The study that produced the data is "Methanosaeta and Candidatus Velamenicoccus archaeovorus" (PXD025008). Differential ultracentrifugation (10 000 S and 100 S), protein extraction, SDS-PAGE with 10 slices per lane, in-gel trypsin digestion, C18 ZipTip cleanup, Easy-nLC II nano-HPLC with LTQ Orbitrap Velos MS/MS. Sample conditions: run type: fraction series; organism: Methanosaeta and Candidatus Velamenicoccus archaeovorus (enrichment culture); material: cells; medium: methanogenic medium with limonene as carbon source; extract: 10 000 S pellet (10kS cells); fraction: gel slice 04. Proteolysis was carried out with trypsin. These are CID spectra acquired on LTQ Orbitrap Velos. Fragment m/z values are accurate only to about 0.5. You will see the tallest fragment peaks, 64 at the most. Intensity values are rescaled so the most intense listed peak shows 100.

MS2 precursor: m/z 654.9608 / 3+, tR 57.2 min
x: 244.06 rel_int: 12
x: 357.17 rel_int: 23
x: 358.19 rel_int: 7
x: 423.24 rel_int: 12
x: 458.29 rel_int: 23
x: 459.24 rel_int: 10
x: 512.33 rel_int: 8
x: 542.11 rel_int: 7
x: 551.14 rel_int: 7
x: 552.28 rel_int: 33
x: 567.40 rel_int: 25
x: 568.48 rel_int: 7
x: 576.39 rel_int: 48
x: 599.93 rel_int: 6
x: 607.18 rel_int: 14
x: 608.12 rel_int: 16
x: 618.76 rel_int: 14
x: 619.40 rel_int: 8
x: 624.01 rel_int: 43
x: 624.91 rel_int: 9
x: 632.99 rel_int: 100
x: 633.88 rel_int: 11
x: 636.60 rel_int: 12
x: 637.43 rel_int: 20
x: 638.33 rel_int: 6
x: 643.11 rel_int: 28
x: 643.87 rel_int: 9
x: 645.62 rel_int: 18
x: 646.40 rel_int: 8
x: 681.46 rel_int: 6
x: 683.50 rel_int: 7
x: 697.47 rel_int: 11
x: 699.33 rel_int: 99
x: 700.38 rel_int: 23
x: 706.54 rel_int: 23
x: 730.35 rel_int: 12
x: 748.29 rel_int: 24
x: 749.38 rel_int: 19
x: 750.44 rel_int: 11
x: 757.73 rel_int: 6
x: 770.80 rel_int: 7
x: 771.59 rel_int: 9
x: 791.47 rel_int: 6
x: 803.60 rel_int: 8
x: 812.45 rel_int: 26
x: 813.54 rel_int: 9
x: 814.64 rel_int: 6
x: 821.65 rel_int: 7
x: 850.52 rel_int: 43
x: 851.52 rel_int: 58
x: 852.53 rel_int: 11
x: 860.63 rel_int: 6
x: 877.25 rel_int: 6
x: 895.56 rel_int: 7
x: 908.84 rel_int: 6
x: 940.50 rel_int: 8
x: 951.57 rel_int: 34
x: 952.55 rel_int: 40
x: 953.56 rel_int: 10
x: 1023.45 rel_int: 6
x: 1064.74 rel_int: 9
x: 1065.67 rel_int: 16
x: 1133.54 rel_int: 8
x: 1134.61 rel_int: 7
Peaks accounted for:
y3 +TM(ox)R 423.24
y4 +E 552.28
y5 +F 699.33
y6 +L 812.45
y7 +Q 940.50
b5 619.40
b6 +E 748.29
b8 +FQ 1023.45
b8^2 512.33
b9^2 +Q 576.39
b10^2 +L 632.99
b11^2 +F 706.54
b12^2 +E 770.80
b13^2 +T 821.65
y5-H2O 681.46
b9-H2O^2 567.40
b10-H2O^2 624.01
b11-H2O^2 697.47
y5 M+1 700.38
y6 M+1 813.54
Putative IDs:
#1 ESDRMEFQQLFETM(ox)R: 99%
Modified residues: oxidation on M14
Molecular formula: C82H127N23O29S2
Theoretical neutral mass: 1961.8611 Da
Intensity explained: 46%
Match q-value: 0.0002
Observed mass: 1961.861 Da
Residues whose order the peaks leave open: E1-M5, F7-Q8, M14-R15